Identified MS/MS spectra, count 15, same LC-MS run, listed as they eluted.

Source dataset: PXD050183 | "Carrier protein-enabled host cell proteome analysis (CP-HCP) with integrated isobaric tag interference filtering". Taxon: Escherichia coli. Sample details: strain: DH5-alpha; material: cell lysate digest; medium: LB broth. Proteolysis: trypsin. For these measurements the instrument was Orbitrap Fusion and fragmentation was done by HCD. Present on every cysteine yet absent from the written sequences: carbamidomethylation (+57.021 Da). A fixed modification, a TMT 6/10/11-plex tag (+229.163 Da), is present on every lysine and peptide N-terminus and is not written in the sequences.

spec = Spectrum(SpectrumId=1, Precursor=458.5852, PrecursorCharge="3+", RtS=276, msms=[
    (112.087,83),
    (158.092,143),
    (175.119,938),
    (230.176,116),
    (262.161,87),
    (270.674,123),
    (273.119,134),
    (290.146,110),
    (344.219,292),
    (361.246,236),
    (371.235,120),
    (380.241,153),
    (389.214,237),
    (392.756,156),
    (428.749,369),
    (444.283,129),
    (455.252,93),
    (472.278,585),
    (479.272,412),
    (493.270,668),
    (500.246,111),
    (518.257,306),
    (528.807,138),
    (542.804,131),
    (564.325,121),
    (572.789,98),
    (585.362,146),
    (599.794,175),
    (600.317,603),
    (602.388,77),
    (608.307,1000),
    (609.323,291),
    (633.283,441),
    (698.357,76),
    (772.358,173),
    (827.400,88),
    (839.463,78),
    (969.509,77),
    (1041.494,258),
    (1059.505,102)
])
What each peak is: y1 = 175.119 | y2 = 290.146 | y3 = 389.214 | y4 = 518.257 | y5 = 633.283 | b1 = 344.219 | b2 = 472.278 | b3 = 585.362 | b4(2+) = 371.235 | b5(2+) = 428.749 | b6(2+) = 493.270 | b7(2+) = 542.804 | b8(2+) = 600.317 | y1-NH3 = 158.092 | y2-NH3 = 273.119 | y4-H2O = 500.246 | y6-NH3 = 772.358 | b2-NH3 = 455.252 | b5-NH3 = 839.463 | a2 = 444.283 | imm(R-NH3) = 112.087
Proposed sequence: NQLRDEVDR - 99%
Formula: C53[13C]4H97N18[15N]O20 | Protein: RNA polymerase-binding transcription factor DksA (dksA, P0ABS3) | Position in protein: 49-57

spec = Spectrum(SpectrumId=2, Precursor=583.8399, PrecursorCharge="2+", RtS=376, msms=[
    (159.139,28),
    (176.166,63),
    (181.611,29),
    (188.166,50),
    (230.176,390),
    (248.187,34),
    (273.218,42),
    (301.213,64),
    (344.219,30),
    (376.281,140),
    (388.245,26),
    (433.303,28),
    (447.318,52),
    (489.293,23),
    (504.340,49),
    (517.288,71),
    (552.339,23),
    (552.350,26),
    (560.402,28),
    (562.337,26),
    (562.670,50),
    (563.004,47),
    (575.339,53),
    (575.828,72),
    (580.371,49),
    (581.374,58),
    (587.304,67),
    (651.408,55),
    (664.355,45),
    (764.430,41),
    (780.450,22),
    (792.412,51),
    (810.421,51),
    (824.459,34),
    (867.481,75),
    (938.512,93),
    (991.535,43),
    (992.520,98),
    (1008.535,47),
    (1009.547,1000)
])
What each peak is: y1 = 376.281 | y2 = 433.303 | y3 = 580.371 | b1 = 344.219 | b4 = 587.304
Proposed sequence: NGADFGK - 90%
Formula: C46[13C]8H85N11[15N]2O15

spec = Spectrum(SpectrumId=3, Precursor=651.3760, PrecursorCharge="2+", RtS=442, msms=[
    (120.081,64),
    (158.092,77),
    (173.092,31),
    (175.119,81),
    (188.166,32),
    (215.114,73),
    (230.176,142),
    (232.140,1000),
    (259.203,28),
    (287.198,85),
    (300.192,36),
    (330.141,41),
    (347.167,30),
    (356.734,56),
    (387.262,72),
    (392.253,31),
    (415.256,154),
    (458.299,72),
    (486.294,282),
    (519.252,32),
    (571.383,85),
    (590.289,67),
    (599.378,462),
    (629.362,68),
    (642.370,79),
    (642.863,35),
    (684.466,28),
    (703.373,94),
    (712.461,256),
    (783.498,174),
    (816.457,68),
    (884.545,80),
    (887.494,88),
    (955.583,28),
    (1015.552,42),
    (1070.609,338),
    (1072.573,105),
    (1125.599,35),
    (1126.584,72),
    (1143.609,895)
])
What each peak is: y1 = 175.119 | y2 = 232.140 | y3 = 347.167 | y5 = 519.252 | y6 = 590.289 | y7 = 703.373 | y8 = 816.457 | y9 = 887.494 | y10 = 1015.552 | b4 = 599.378 | b5 = 712.461 | b6 = 783.498 | b7 = 884.545 | b8 = 955.583 | b9 = 1070.609 | y1-NH3 = 158.092 | y2-NH3 = 215.114 | y3-NH3 = 330.141 | parent-H2O(2+) = 642.370 | parent-NH3(2+) = 642.863 | internal-AT = 173.092
Proposed sequence: GQAIIATADGR - 99%
Formula: C52[13C]4H97N16[15N]O18 | Protein: Murein hydrolase activator NlpD (nlpD, P0ADA3) | Position in protein: 289-299

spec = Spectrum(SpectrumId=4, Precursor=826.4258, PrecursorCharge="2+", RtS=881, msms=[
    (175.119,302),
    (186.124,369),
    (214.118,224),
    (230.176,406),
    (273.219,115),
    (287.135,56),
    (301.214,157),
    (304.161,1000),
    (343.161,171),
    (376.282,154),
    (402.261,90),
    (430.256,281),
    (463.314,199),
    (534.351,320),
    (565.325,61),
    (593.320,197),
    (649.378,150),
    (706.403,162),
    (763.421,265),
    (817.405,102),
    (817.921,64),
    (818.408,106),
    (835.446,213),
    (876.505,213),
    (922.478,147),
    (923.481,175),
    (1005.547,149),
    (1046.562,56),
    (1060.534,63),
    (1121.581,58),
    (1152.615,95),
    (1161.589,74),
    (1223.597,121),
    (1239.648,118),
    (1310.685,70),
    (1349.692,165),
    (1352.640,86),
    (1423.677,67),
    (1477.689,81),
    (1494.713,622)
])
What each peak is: y1 = 175.119 | y2 = 304.161 | y7 = 817.405 | b1 = 301.214 | b2 = 430.256 | b3 = 593.320 | b4 = 706.403 | b5 = 835.446 | b6 = 922.478 | y2-NH3 = 287.135 | a1 = 273.219 | a2 = 402.261 | a3 = 565.325 | parent-NH3(2+) = 817.921 | y7 M+1 = 818.408
Proposed sequence: AEYLESPTIDER - 99%
Formula: C69[13C]4H115N16[15N]O26 | Protein: Lon protease (lon, P0A9M0) | Position in protein: 114-125

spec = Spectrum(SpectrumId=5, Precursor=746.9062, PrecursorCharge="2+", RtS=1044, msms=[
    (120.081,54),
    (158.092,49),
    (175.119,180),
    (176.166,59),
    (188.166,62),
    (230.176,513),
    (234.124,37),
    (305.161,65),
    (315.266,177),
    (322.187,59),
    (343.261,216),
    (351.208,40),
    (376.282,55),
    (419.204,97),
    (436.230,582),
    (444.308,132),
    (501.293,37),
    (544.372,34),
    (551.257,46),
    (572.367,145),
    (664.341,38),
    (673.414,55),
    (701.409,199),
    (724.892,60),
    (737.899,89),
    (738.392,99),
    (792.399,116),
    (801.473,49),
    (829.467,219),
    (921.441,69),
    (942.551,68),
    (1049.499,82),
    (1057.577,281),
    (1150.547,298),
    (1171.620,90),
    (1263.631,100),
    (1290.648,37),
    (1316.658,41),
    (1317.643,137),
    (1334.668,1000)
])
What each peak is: y1 = 175.119 | y2 = 322.187 | y3 = 436.230 | y4 = 551.257 | y5 = 664.341 | y6 = 792.399 | y7 = 921.441 | y8 = 1049.499 | y9 = 1150.547 | b3 = 572.367 | b4 = 701.409 | b5 = 829.467 | b6 = 942.551 | b7 = 1057.577 | b8 = 1171.620 | y1-NH3 = 158.092 | y2-NH3 = 305.161 | y3-NH3 = 419.204 | a3 = 544.372 | a5 = 801.473 | parent-H2O(2+) = 737.899 | parent-NH3(2+) = 738.392 | imm(F) = 120.081
Proposed sequence: LTQEQLDNFR - 99%
Formula: C62[13C]4H106N17[15N]O21 | Protein: Pyruvate dehydrogenase E1 component (aceE, P0AFG9) | Position in protein: 158-167

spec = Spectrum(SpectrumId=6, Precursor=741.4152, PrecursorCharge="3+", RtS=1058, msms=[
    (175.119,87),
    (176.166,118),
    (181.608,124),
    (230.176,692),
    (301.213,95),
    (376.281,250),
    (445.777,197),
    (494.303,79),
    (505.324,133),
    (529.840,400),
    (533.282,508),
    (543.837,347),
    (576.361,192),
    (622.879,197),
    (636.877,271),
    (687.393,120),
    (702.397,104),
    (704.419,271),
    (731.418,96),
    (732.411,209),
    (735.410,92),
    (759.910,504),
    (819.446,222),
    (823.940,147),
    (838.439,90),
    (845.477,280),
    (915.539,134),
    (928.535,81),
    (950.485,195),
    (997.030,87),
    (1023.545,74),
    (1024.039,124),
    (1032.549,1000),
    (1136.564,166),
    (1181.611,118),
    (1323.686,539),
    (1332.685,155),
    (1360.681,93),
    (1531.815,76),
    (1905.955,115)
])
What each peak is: y1 = 376.281 | y2 = 505.324 | y3 = 576.361 | y4 = 704.419 | y5 = 819.446 | y6 = 950.485 | y7 = 1136.564 | y9 = 1332.685 | y10(2+) = 845.477 | b3 = 533.282 | b4(2+) = 445.777 | b5(2+) = 494.303 | b6(2+) = 543.837 | b7(2+) = 636.877 | b8(2+) = 702.397 | b9(2+) = 759.910 | b10(2+) = 823.940 | y4-NH3 = 687.393 | parent-H2O(3+) = 735.410
Proposed sequence: TSDKPVWMDQAEK - 99%
Formula: C90[13C]12H163N20[15N]3O29S | Protein: Uncharacterized protein YbfA (ybfA, P0AAU3) | Position in protein: 50-62

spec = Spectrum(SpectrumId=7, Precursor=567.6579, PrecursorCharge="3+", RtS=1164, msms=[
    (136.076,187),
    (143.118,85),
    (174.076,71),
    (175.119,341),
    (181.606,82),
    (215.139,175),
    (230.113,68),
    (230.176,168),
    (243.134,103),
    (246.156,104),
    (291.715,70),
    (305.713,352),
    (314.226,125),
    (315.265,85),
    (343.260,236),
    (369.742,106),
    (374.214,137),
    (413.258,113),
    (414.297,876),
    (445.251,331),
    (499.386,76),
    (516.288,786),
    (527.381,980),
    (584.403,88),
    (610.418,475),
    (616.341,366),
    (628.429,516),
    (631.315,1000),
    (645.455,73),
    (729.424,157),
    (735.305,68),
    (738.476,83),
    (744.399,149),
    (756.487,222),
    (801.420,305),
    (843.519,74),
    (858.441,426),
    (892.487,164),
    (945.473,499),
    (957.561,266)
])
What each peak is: y1 = 175.119 | y2 = 246.156 | y3 = 374.214 | y4 = 445.251 | y5 = 516.288 | y6 = 631.315 | y7 = 744.399 | y8 = 801.420 | y9 = 858.441 | y10 = 945.473 | b4 = 628.429 | b5 = 756.487 | b6 = 843.519 | b8 = 957.561 | b4-H2O = 610.418 | b5-H2O = 738.476 | internal-LT = 215.139 | internal-TQ = 230.113
Proposed sequence: IALTQSGGLDAAQAR - 99%
Formula: C69[13C]4H126N21[15N]O24 | Protein: Protein YhjJ (yhjJ, P37648) | Position in protein: 84-98

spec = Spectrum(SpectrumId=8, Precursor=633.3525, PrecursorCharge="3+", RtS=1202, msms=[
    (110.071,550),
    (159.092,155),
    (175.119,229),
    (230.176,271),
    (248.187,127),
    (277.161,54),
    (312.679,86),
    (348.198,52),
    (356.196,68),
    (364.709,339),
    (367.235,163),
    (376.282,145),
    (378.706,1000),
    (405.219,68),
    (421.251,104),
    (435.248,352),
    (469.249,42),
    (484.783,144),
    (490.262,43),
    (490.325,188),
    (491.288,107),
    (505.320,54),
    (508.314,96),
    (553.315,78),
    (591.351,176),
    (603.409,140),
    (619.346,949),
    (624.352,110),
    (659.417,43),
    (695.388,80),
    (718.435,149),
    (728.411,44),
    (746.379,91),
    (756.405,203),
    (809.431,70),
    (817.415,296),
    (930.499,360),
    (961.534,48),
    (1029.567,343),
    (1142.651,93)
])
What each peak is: y1 = 376.282 | y2 = 490.325 | y3 = 603.409 | y4 = 718.435 | y6 = 961.534 | b1 = 367.235 | b2 = 553.315 | b2(2+) = 277.161 | b3 = 624.352 | b3(2+) = 312.679 | b4 = 695.388 | b4(2+) = 348.198 | b5 = 809.431 | b5(2+) = 405.219 | b6(2+) = 469.249 | imm(H) = 110.071 | imm(W) = 159.092
Proposed sequence: HWAANQGWDLNK - 90%
Formula: C81[13C]8H130N22[15N]2O22 | Protein: D-galactose/methyl-galactoside binding periplasmic protein MglB (mglB, P0AEE5) | Position in protein: 149-160

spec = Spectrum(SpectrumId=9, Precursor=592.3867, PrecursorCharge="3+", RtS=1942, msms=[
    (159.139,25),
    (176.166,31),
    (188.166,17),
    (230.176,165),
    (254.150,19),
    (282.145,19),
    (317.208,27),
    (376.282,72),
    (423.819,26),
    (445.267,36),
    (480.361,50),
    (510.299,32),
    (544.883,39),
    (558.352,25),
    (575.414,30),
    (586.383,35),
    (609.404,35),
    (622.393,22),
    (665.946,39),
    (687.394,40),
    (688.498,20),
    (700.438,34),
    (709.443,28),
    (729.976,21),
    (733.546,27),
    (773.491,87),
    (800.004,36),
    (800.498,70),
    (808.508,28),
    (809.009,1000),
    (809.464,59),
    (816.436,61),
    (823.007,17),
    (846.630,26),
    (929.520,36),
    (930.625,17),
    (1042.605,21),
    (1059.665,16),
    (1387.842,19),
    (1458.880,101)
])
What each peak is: y1 = 376.282 | y2 = 733.546 | y3 = 846.630 | y3(2+) = 423.819 | y4(2+) = 480.361 | y5(2+) = 544.883 | y6(2+) = 609.404 | y7(2+) = 665.946 | y8(2+) = 729.976 | b1 = 317.208 | b2 = 445.267 | b3 = 558.352 | b4 = 687.394 | b5 = 816.436 | b6 = 929.520 | b7 = 1042.605 | b8(2+) = 700.438 | parent-H2O(3+) = 586.383
Proposed sequence: SQLEEIIKK - 99%
Formula: C72[13C]12H146N15[15N]3O22 | Protein: Universal stress protein F (uspF, P0A4P7) | Position in protein: 70-78

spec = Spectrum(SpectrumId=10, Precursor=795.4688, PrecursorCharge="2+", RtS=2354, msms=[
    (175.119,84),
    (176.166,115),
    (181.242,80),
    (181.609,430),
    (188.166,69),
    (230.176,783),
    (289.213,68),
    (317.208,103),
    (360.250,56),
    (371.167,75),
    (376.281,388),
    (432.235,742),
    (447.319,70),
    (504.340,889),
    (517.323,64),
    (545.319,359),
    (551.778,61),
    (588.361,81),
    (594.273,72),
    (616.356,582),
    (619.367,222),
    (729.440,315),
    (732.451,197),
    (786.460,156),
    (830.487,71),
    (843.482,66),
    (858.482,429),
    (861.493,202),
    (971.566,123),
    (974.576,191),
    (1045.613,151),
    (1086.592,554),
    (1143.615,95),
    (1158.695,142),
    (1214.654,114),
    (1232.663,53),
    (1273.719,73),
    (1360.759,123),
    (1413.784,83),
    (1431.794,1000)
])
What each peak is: y1 = 376.281 | y2 = 447.319 | y3 = 504.340 | y4 = 619.367 | y5 = 732.451 | y6 = 861.493 | y7 = 974.576 | y8 = 1045.613 | y9 = 1158.695 | y10 = 1273.719 | b1 = 317.208 | b2 = 432.235 | b3 = 545.319 | b4 = 616.356 | b5 = 729.440 | b6 = 858.482 | b7 = 971.566 | b8 = 1086.592 | b9 = 1143.615 | b10 = 1214.654 | y6-H2O = 843.482 | a1 = 289.213 | a3 = 517.323 | a4 = 588.361 | a6 = 830.487 | parent-H2O(2+) = 786.460
Proposed sequence: SDLALELDGAK - 99%
Formula: C64[13C]8H122N14[15N]2O23 | Protein: Bacterioferritin (bfr, P0ABD3) | Position in protein: 89-99

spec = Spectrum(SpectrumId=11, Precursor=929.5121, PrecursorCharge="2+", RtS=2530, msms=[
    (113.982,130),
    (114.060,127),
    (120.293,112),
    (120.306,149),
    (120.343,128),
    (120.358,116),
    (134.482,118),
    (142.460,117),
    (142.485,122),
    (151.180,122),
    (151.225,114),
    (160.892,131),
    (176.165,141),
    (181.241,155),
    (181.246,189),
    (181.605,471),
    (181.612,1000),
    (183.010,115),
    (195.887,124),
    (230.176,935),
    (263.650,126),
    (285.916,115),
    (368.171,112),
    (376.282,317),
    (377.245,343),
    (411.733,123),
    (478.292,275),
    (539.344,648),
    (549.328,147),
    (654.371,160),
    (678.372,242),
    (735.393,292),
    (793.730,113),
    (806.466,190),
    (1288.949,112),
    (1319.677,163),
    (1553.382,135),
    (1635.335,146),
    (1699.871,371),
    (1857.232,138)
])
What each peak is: y1 = 376.282 | y2 = 539.344 | y3 = 654.371 | b1 = 377.245 | b2 = 478.292 | b3 = 549.328 | b4 = 678.372 | b5 = 735.393 | b10 = 1319.677
Proposed sequence: FTAEGVQEIDYK - 99%
Formula: C79[13C]8H134N16[15N]2O26 | Protein: Small ribosomal subunit protein bS18 (rpsR, P0A7T9) | Position in protein: 13-24

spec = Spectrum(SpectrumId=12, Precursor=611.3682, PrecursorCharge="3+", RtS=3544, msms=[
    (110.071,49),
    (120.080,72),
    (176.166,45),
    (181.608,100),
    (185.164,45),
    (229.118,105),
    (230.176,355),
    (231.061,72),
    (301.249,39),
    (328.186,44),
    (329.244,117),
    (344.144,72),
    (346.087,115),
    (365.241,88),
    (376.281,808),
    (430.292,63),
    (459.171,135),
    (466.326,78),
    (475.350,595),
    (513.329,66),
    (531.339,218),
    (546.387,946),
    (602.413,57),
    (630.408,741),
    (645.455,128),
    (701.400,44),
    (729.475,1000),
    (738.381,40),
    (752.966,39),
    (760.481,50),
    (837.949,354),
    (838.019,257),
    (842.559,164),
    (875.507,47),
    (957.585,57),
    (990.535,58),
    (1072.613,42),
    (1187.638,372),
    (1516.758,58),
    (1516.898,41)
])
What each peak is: y1 = 376.281 | y2 = 475.350 | y3 = 546.387 | y4 = 645.455 | y5 = 760.481 | y6 = 875.507 | y7 = 990.535 | b1 = 329.244 | b2 = 430.292 | b3 = 531.339 | b4 = 630.408 | b5 = 729.475 | b6 = 842.559 | b7 = 957.585 | b8 = 1072.613 | b9 = 1187.638 | b3-H2O = 513.329 | a1 = 301.249 | a4 = 602.413 | internal-ID = 229.118 | internal-DD = 231.061 | internal-VID = 328.186
Proposed sequence: VTTVVIDDDVAVK - 99%
Formula: C76[13C]8H144N16[15N]2O26 | Protein: PEP-dependent dihydroxyacetone kinase, dihydroxyacetone-binding subunit DhaK (dhaK, P76015) | Position in protein: 127-139

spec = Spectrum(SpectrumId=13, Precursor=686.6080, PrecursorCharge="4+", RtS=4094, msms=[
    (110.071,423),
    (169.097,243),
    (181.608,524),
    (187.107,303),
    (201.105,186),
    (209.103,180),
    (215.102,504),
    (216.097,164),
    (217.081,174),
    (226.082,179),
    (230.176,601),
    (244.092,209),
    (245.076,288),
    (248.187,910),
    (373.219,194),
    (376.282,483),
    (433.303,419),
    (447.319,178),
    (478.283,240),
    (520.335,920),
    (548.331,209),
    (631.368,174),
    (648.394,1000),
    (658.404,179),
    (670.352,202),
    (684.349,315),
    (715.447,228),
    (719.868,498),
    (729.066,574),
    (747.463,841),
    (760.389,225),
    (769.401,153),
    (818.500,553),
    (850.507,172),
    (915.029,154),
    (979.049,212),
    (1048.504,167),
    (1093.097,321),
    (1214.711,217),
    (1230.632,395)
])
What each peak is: y1 = 376.282 | y2 = 433.303 | y3 = 520.335 | y4 = 648.394 | y5 = 747.463 | y6 = 818.500 | y7(2+) = 478.283 | y4-NH3 = 631.368 | imm(H) = 110.071
Proposed sequence: VDENTPMEETASALAHAVQSGK - 90%
Formula: C110[13C]8H193N29[15N]2O41S | Protein: L-glyceraldehyde 3-phosphate reductase (gpr, Q8X529) | Position in protein: 140-161

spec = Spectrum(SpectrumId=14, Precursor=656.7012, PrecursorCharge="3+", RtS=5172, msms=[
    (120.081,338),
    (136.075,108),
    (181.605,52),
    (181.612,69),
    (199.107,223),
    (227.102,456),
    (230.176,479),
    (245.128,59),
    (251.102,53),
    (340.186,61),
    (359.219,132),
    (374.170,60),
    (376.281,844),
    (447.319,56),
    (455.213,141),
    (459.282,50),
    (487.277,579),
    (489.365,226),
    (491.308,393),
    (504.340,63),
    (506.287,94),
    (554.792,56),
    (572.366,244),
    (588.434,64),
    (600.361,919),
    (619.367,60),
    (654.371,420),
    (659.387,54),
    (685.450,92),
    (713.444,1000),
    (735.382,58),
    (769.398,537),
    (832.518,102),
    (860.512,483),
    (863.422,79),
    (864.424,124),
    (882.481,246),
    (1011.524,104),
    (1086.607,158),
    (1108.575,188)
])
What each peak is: y1 = 376.281 | y2 = 491.308 | y3 = 654.371 | y4 = 769.398 | y5 = 882.481 | y6 = 1011.524 | y7 = 1108.575 | y7(2+) = 554.792 | b1 = 359.219 | b2 = 487.277 | b3 = 600.361 | b4 = 713.444 | b5 = 860.512 | b7 = 1086.607 | a2 = 459.282 | a3 = 572.366 | a4 = 685.450 | a5 = 832.518 | internal-PE-CO = 199.107 | internal-PE = 227.102 | internal-FP = 245.128 | internal-PEI = 340.186 | internal-FPE = 374.170 | internal-PEID = 455.213 | imm(F) = 120.081 | imm(Y) = 136.075
Proposed sequence: EQIIFPEIDYDK - 99%
Formula: C86[13C]8H144N16[15N]2O27 | Protein: Large ribosomal subunit protein uL5 (rplE, P62401) | Position in protein: 134-145

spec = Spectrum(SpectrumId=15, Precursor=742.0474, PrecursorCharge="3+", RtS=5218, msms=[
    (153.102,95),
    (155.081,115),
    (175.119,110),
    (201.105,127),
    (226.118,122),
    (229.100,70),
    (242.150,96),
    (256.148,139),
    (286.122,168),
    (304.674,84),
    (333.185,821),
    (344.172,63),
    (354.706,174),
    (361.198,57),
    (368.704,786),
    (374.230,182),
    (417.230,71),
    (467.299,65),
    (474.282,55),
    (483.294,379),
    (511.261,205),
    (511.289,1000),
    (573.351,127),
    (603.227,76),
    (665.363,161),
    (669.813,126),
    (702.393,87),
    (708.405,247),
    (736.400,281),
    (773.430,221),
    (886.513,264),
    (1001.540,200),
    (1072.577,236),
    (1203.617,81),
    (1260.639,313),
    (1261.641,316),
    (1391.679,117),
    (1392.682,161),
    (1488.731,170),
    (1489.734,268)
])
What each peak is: y1 = 175.119 | y2 = 361.198 | y3 = 474.282 | y4 = 573.351 | y5 = 702.393 | y6 = 773.430 | y7 = 886.513 | y8 = 1001.540 | y9 = 1072.577 | y10 = 1203.617 | y11 = 1260.639 | y12 = 1391.679 | y13 = 1488.731 | b3 = 511.289 | b3(2+) = 256.148 | b4(2+) = 304.674 | b5 = 665.363 | b5(2+) = 333.185 | b6 = 736.400 | b6(2+) = 368.704 | b7(2+) = 417.230 | b9(2+) = 511.261 | b12(2+) = 669.813 | y2-NH3 = 344.172 | a3 = 483.294 | internal-PG = 155.081 | internal-PM-CO = 201.105 | internal-PGA = 226.118 | internal-PM = 229.100 | internal-PMG = 286.122 | internal-PMGMAD = 603.227 | y11 M+1 = 1261.641 | y12 M+1 = 1392.682 | y13 M+1 = 1489.734
Proposed sequence: SGHPGAPMGMADIAEVLWR - 99%
Formula: C95[13C]4H155N26[15N]O27S2 | Protein: Transketolase 1 (tktA, P27302) | Position in protein: 24-42